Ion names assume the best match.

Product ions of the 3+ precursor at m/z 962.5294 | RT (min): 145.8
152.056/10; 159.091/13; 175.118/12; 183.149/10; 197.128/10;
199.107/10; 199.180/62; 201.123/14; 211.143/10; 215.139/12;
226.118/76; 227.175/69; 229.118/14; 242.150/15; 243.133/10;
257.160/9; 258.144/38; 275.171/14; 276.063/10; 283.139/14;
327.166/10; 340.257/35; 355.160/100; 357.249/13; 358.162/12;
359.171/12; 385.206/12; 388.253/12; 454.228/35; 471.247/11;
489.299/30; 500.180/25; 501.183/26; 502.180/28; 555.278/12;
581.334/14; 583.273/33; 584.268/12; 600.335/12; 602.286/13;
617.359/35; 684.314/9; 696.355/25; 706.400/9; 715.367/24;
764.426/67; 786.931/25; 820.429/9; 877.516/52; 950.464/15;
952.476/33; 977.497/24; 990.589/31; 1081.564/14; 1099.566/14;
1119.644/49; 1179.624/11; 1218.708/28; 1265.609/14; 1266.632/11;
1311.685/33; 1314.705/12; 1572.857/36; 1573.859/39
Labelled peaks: 275.171: y2+, 388.253: y3+, 489.299: y4+, 617.359: y5+, 764.426: y6+, 877.516: y7+, 990.589: y8+, 1119.644: y9+, 1218.708: y10+, 1572.857: y13+, 786.931: y13++, 227.175: b2+, 340.257: b3+, 715.367: b6+, 1099.566: b10+, 257.160: y2-H2O+, 258.144: y2-NH3+, 600.335: y5-NH3+, 1081.564: b10-H2O+, 199.180: a2+, 197.128: int(LT-H2O), 199.107: int(PT), 201.123: int(EV-CO), 215.139: int(LT), 226.118: int(PQ), 229.118: int(EV), 242.150: int(LQ), 243.133: int(EI), 327.166: int(TPQ), 355.160: int(PQE), 358.162: int(EVE), 385.206: int(PTSV), 454.228: int(PQEV), 583.273: int(PQEVE), 696.355: int(PQEVEI), 1573.859: y13+ isotope
Top candidate: LLIMDEPTSVLTPQEVEILFQTLQK
Estimated probability: 90%
Modifications: none
Calculated monoisotopic mass: 2884.5507 Da
Cleavages seen: 14 of 24
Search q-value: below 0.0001
Protein match: Sugar ABC transporter, ATP-binding protein (SPO0651, Q5LVP9)
Protein positions: 158-182
Neutral mass: 2884.566 Da
Order not shown by the fragments: M4-E6, P7-V10, L11-T12, P13-E15, Q24-K25

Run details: Species in the dataset: Alteromonas macleodii and Ruegeria pomeroyi DSS-3. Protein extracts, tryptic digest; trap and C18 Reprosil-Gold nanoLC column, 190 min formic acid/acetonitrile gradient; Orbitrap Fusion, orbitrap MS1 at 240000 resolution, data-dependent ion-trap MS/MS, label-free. Experimental condition: strain: DSS-3; material: cells; medium: glucose + acetate. Digestion enzyme: trypsin. The mass spectrometer used for acquisition was Orbitrap Fusion.